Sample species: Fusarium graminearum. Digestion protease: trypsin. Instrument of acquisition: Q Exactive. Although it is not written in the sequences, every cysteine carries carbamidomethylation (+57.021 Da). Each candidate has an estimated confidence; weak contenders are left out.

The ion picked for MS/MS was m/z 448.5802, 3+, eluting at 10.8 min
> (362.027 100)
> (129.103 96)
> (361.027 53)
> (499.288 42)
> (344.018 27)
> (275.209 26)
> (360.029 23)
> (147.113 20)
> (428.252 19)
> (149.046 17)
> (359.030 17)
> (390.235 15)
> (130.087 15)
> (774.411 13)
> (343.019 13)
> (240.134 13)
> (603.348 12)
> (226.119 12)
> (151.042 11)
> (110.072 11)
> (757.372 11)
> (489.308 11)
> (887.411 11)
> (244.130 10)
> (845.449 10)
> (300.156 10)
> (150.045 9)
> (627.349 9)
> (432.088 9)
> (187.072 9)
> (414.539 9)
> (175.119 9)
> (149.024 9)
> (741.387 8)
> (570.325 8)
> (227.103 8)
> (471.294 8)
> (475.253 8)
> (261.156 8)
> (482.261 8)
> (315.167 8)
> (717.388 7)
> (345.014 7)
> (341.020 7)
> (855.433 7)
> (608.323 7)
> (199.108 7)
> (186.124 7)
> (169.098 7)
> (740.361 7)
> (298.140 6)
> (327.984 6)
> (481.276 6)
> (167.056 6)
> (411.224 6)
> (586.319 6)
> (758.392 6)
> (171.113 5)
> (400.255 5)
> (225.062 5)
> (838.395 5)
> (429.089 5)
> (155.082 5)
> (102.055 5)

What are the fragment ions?
102.055	imm. E
129.103	y1-H2O+
130.087	y1-NH3+
147.113	y1+
169.098	b2-NH3+
186.124	b2+
275.209	y2+
298.140	b3-NH3+
300.156	internal-GEL
315.167	b3+
390.235	y3+
400.255	a4+
411.224	b4-NH3+
428.252	b4+
471.294	y4-H2O+
481.276	b5-H2O+
482.261	b5-NH3+
489.308	y4+
499.288	b5+
570.325	b6+
586.319	y5-NH3+
603.348	y5+
608.323	y12++
627.349	b7+
717.388	y6+
741.387	b8+
774.411	y7+
845.449	y8+
855.433	b9+

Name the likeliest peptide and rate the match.
* KGELAAGNNVDKK [almost certain]